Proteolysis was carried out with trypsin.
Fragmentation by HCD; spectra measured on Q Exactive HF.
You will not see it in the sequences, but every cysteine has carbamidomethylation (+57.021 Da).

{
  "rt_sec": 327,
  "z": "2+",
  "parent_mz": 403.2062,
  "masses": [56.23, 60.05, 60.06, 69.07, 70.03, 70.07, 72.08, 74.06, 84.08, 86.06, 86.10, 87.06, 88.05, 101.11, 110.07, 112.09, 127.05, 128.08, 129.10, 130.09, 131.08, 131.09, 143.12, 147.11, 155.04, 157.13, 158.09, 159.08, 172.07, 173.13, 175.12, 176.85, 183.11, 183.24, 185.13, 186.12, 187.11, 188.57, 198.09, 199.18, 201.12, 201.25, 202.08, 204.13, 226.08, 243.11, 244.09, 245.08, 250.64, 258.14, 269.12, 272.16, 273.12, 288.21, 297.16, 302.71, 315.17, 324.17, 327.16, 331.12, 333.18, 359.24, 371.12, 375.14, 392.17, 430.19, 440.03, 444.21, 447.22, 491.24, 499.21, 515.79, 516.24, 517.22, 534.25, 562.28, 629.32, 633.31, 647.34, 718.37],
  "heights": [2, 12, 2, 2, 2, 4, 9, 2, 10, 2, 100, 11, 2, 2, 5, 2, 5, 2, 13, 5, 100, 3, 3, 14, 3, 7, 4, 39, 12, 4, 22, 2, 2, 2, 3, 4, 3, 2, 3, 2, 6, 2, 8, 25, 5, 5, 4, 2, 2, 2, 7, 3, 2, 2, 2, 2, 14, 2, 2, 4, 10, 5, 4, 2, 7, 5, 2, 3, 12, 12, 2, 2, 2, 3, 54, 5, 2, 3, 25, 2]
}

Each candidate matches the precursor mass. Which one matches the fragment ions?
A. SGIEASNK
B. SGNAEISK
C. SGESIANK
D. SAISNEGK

Option D, SAISNEGK. Matched b and y ions by option: 3 for A, 2 for B, 2 for C and 9 for D.

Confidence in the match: 99%
Fragment ions: a1 at 60.05, Imm-K-NH3 at 84.08, Imm-L/I at 86.10, Imm-N at 87.06, Imm-K at 101.11, y1-H2O at 129.10, y1-NH3 at 130.09, a2 at 131.08, y1 at 147.11, int(AI-CO) at 157.13, b2 at 159.08, int(IS-CO) at 173.13, int(IS-H2O) at 183.11, int(AI) at 185.13, y2-H2O at 186.12, y2-NH3 at 187.11, int(IS) at 201.12, int(SN) at 202.08, y2 at 204.13, int(NE-H2O) at 226.08, int(NE) at 244.09, b3 at 272.16, y3-H2O at 315.17, y6^2 at 324.17, int(SNE) at 331.12, y3 at 333.18, y4-NH3 at 430.19, int(ISNE) at 444.21, y4 at 447.22, y5-H2O at 516.24, y5-NH3 at 517.22, y5 at 534.25, y6-H2O at 629.32, y6 at 647.34